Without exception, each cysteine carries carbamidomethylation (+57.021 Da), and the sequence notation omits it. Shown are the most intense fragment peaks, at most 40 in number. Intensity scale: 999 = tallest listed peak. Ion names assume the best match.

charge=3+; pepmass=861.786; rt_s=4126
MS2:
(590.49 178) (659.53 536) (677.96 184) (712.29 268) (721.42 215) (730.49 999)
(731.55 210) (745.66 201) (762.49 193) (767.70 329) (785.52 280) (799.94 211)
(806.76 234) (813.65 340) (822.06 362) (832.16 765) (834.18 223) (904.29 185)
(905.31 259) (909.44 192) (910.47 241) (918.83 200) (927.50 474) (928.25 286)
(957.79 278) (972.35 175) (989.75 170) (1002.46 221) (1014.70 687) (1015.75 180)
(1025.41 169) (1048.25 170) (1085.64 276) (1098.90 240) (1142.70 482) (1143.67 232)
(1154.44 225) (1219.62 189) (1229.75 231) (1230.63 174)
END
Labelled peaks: no assignments
Peptide: no reliable match

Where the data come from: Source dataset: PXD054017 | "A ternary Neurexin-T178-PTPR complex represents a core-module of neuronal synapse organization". The study's record names Mus musculus and Rattus norvegicus. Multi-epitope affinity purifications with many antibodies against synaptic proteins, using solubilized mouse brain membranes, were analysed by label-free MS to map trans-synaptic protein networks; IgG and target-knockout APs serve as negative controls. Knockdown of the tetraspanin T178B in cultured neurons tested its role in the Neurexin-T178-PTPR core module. Experimental condition: material: brain membrane fraction; treatment: affinity purification with anti-CBLN4; method: Orbitrap Elite, CID top10. The digestion used trypsin. Fragmentation = CID. Fragment tolerance: 0.5 m/z.